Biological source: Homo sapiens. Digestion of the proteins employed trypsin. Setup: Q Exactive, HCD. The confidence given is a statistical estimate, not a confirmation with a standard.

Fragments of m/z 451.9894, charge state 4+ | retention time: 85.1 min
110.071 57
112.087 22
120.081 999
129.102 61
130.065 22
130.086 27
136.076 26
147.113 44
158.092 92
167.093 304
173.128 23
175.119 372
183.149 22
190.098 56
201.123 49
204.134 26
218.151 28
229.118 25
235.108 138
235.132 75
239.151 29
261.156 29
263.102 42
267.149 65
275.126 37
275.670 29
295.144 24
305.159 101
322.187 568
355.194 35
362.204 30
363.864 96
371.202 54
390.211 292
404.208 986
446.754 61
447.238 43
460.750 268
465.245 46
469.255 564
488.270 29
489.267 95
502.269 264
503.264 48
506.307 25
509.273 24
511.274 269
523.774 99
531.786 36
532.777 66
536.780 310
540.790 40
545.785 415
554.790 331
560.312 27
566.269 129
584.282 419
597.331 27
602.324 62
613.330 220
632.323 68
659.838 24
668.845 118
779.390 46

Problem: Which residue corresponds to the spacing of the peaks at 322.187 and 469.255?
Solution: Observed difference: 147.068. Matching residue: phenylalanine (F). Residue mass: 147.068.

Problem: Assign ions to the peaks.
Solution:
- 175.12: y1
- 322.19: y2
- 469.26: y3
- 235.13: y3^2+
- 584.28: y4
- 371.20: b3
- 613.33: b5
- 404.21: b6^2+
- 460.75: b7^2+
- 511.27: b8^2+
- 554.79: b9^2+
- 668.85: b11^2+
- 158.09: y1-NH3
- 305.16: y2-NH3
- 566.27: y4-H2O
- 239.15: b2-NH3
- 120.08: b2-NH3^2+
- 502.27: b8-H2O^2+
- 545.79: b9-H2O^2+
- 602.32: b10-H2O^2+
- 659.84: b11-H2O^2+
- 173.13: internal SL-CO
- 201.12: internal SL
- 229.12: internal DI
- 235.11: internal DF-CO
- 263.10: internal DF
- 267.15: internal FF-CO
- 295.14: internal FF
- 110.07: immonium H
- 112.09: immonium R-NH3

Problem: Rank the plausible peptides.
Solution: VRDIEH[+57.0215]LTSLDFFR (prob. 0.90)

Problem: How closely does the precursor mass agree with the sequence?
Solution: Error +0.9 ppm vs. calculated m/z 451.9890.

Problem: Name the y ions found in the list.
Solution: y1, y2, y3 and y4.